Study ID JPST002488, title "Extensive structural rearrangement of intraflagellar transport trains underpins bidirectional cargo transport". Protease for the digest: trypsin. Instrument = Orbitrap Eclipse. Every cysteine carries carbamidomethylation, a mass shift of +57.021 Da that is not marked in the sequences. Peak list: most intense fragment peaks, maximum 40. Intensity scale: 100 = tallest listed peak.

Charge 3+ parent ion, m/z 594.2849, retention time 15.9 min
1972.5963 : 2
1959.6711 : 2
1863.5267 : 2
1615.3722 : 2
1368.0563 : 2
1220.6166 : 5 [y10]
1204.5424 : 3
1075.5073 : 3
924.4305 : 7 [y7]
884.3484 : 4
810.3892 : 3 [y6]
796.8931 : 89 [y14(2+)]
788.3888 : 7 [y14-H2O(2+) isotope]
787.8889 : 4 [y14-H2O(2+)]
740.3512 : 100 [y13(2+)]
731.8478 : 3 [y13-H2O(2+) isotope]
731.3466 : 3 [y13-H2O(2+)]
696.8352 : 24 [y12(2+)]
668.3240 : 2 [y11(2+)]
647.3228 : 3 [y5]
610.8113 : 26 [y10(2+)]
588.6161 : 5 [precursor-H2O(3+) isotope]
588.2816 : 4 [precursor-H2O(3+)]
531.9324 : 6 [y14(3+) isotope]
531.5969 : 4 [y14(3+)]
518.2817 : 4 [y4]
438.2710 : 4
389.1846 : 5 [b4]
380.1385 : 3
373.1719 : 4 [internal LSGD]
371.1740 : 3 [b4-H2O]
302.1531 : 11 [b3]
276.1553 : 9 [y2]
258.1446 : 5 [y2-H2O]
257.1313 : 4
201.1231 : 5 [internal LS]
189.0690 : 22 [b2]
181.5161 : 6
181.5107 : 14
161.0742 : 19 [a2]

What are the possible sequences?
GMLSGDPAKNYELEEK
Conf.: almost certain